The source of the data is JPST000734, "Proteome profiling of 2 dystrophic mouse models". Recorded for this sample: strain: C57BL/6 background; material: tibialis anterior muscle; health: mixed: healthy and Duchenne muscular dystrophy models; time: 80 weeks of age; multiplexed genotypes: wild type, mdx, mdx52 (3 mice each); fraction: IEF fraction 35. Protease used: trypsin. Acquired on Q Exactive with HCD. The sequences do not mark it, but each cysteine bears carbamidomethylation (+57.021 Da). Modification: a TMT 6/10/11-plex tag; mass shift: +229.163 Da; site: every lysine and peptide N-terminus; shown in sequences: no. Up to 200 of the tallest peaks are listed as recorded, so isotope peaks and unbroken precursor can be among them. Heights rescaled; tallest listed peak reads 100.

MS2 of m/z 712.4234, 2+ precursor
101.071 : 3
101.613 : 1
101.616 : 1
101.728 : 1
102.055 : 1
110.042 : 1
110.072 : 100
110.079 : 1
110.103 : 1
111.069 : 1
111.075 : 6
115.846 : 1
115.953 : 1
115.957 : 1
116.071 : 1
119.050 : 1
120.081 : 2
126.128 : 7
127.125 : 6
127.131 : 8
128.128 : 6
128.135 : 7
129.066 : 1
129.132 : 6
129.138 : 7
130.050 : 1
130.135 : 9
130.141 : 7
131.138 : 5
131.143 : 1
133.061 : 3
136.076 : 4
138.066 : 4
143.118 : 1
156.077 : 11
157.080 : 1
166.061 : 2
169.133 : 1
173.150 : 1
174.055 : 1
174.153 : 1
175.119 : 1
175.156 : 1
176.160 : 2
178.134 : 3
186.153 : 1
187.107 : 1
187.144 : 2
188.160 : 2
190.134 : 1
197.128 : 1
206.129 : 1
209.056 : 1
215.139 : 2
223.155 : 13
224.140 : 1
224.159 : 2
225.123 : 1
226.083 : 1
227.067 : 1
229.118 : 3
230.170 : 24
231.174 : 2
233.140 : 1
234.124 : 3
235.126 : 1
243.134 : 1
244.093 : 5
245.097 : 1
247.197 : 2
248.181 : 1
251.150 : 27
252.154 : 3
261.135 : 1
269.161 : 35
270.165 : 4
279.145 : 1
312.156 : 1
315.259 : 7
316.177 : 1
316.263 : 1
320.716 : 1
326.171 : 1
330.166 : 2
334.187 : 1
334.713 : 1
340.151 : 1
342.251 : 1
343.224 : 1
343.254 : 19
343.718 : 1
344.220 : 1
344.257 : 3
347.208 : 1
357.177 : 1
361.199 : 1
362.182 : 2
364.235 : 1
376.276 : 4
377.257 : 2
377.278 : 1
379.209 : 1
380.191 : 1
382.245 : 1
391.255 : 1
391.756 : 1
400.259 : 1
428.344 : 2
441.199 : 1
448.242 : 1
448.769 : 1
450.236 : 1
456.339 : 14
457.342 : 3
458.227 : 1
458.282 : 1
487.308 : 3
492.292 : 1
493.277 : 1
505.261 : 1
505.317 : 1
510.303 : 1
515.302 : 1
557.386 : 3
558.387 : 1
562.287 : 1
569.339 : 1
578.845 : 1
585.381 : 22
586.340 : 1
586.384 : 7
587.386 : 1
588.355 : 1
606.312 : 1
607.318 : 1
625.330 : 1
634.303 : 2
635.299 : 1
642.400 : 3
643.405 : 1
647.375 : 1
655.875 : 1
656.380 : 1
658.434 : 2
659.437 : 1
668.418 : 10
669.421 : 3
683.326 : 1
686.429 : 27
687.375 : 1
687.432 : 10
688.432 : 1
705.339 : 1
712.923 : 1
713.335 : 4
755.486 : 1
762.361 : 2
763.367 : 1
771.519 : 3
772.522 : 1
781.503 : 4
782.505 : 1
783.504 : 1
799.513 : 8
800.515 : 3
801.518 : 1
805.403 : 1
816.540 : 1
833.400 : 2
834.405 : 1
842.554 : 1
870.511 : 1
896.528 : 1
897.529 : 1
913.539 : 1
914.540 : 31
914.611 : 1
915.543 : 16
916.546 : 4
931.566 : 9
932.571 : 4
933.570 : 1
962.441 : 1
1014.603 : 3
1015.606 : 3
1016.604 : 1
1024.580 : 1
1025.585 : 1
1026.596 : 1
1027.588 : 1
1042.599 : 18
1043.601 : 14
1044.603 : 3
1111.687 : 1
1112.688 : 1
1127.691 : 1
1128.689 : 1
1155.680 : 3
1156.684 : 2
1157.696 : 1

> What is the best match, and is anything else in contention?
LLETIDQLHL - confident

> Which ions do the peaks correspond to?
101.071 is Q immonium | 102.055 is E immonium | 110.072 is H immonium | 126.128 is reporter ion | 127.125 is reporter ion | 127.131 is reporter ion | 128.128 is reporter ion | 128.135 is reporter ion | 129.132 is reporter ion | 129.138 is reporter ion | 130.135 is reporter ion | 130.141 is reporter ion | 131.138 is reporter ion | 131.143 is reporter ion | 187.144 is internal-TI-28 | 197.128 is internal-TI-18 | 215.139 is internal-TI | 225.123 is internal-LE-18 | 229.118 is internal-ID | 230.170 is cleaved tag | 231.174 is cleaved tag isotope | 243.134 is internal-LE | 244.093 is internal-DQ | 245.097 is internal-DQ isotope | 251.150 is y2-18 | 252.154 is y2-18 isotope | 269.161 is y2 | 270.165 is y2 isotope | 312.156 is internal-TID-18 | 315.259 is a1 | 316.263 is a1 isotope | 330.166 is internal-TID | 343.254 is b1 | 344.257 is b1 isotope | 357.177 is internal-IDQ | 361.199 is y6-17^2 | 364.235 is y3-18 | 379.209 is internal-QLH | 382.245 is y3 | 428.344 is a2 | 456.339 is b2 | 457.342 is b2 isotope | 458.227 is internal-TIDQ | 492.292 is y4-18 | 493.277 is y4-17 | 510.303 is y4 | 557.386 is a3 | 558.387 is a3 isotope | 585.381 is b3 | 586.384 is b3 isotope | 587.386 is b3 2nd isotope | 607.318 is y5-18 | 625.330 is y5 | 658.434 is a4 | 659.437 is a4 isotope | 668.418 is b4-18 | 669.421 is b4-18 isotope | 686.429 is b4 | 687.432 is b4 isotope | 688.432 is b4 2nd isotope | 771.519 is a5 | 772.522 is a5 isotope | 781.503 is b5-18 | 782.505 is b5-18 isotope | 783.504 is b5-18 2nd isotope | 799.513 is b5 | 800.515 is b5 isotope | 801.518 is b5 2nd isotope | 896.528 is b6-18 | 897.529 is b6-18 isotope | 914.540 is b6 | 915.543 is b6 isotope | 916.546 is b6 2nd isotope | 1014.603 is a7 | 1015.606 is a7 isotope | 1016.604 is a7 2nd isotope | 1024.580 is b7-18 | 1042.599 is b7 | 1043.601 is b7 isotope | 1044.603 is b7 2nd isotope | 1127.691 is a8 | 1128.689 is a8 isotope | 1155.680 is b8 | 1156.684 is b8 isotope | 1157.696 is b8 2nd isotope

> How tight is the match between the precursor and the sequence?
The calculated m/z is 712.4215, so the error is +2.6 ppm.

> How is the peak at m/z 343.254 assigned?
The ion observed at m/z 343.254 is b1. It represents the first residue (L), charge 1+.

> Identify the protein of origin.
Alpha-actinin-2 (Actn2, Q9JI91), residues 510 to 519.

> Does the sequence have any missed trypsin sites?
No missed sites.